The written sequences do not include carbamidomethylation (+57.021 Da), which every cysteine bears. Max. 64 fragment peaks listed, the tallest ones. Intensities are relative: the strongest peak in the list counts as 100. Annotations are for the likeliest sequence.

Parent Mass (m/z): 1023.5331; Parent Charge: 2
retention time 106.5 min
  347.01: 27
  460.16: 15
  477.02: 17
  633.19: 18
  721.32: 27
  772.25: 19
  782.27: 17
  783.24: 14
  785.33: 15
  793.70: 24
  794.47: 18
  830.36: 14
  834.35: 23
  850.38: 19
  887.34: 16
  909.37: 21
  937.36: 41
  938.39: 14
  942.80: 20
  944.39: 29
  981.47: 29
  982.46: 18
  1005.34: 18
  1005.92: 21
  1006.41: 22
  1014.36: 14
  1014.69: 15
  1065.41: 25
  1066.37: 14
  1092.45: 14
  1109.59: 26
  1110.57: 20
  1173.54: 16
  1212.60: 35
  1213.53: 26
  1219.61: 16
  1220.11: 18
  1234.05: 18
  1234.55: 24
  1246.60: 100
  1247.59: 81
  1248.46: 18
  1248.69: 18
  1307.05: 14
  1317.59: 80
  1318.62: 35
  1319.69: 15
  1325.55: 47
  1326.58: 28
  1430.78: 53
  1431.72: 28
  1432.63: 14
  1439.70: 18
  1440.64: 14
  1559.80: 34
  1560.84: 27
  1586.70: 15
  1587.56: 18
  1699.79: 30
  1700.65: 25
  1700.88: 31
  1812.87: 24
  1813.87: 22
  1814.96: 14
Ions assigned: 347.01 y3 | 460.16 y4 | 721.32 y6 | 834.35 y7 | 981.47 y8 | 1109.59 y9 | 1246.60 y10 | 1317.59 y11 | 1430.78 y12 | 1559.80 y13 | 830.36 y14^2 | 937.36 b9 | 1065.41 b10 | 1212.60 b11 | 1325.55 b12 | 1439.70 b13 | 1586.70 b14 | 1699.79 b15 | 850.38 b15^2 | 1812.87 b16 | 782.27 b8-18 | 772.25 a8 | 909.37 a9 | 1014.69 prec-18^2 | 938.39 b9 isotope | 982.46 y8 isotope | 1066.37 b10 isotope | 1110.57 y9 isotope | 1213.53 b11 isotope | 1247.59 y10 isotope | 1318.62 y11 isotope | 1326.58 b12 isotope | 1431.72 y12 isotope | 1440.64 b13 isotope | 1560.84 y13 isotope | 1700.65 b15 isotope | 1813.87 b16 isotope
Rank 1: GSENVELAHQFINFILSK (firm)
PTMs: none | Molecular formula: C93H144N24O28 | Monoisotopic mass: 2045.0582 Da | Backbone bonds with an ion: 13 of 17 | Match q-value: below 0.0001

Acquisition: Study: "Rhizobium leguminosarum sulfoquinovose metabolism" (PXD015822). In terms of species, the sample is from Rhizobium cf. leguminosarum. Sample details: material: whole cell lysate; treatment: sulfoquinovose. Digestion enzyme: trypsin. The mass spectrometer used was LTQ Orbitrap Elite, with CID as the fragmentation method. Fragment tolerance: 0.5 m/z.